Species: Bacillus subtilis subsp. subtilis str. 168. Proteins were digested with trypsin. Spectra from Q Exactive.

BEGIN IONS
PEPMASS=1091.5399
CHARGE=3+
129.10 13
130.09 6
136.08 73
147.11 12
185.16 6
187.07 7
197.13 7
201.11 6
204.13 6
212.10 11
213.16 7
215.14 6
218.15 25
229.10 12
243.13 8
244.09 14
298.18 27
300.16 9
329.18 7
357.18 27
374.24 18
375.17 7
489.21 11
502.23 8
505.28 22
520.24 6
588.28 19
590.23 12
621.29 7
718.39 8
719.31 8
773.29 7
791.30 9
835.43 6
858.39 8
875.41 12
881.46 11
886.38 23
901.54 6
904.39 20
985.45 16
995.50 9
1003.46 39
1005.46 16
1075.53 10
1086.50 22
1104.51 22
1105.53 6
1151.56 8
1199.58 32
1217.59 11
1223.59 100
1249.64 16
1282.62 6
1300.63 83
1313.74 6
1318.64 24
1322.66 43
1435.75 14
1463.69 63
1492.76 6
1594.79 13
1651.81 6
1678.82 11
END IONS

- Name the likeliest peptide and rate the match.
    PMMTEGGSIVTLTYLGGELVMPNYNVMGVAK [0.99]

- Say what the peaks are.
  147.11 y1 +K
218.15 y2 +A
374.24 y4 +GV
505.28 y5 +M
718.39 y7 +NV
881.46 y8 +Y
995.50 y9 +N
1223.59 y11 +MP
1322.66 y12 +V
1435.75 y13 +L
1678.82 y16 +GGE
229.10 b2 +PM
590.23 b5 +MTE
791.30 b8 +GGS
904.39 b9 +I
1003.46 b10 +V
1104.51 b11 +T
1217.59 b12 +L
1318.64 b13 +T
1594.79 b15 +YL
1651.81 b16 +G
129.10 y1-H2O
130.09 y1-NH3
1075.53 y10-NH3
773.29 b8-H2O
886.38 b9-H2O
985.45 b10-H2O
1086.50 b11-H2O
1199.58 b12-H2O
1300.63 b13-H2O
1463.69 b14-H2O
201.11 a2
185.16 IV-CO internal
187.07 EG internal
197.13 TL-H2O internal
212.10 PN internal
213.16 IV internal
215.14 TL internal
243.13 EL internal
244.09 EGG internal
300.16 GEL internal
357.18 LGGE internal
375.17 PNY internal
489.21 PNYN internal
588.28 PNYNV internal
136.08 Y immonium